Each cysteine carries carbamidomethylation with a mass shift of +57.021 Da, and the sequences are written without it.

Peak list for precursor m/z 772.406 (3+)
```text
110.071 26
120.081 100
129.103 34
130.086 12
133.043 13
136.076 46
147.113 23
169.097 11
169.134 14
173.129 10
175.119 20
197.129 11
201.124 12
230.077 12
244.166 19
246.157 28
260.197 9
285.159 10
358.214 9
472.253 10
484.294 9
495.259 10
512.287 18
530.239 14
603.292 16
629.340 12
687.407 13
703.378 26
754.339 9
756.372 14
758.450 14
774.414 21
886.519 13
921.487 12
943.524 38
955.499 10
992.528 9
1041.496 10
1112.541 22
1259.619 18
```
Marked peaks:
110.07	H immonium
120.08	F immonium
129.10	y1-H2O
130.09	y1-NH3
136.08	Y immonium
147.11	y1
260.20	y2
629.34	y13-NH3++
687.41	y6
758.45	y7
943.52	y10
1041.50	b10
1112.54	b11
1259.62	b12
Leading candidate: YGATEPHTIAAFLGGAAAQEVIK, 0.90
Modifications: none
Theoretical neutral mass: 2314.1957 Da
Cleavages seen: 8 of 22
Protein's organism: Oryctolagus cuniculus
Order taken from the database: Y1-A10, G14-A16, A18-V21

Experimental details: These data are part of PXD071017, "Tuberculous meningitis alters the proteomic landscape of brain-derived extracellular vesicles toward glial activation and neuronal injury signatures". Sample source (organism): Oryctolagus cuniculus. Conditions of this sample: material: brain-derived extracellular vesicles. Proteolysis: trypsin. Which instrument? Orbitrap Exploris 240.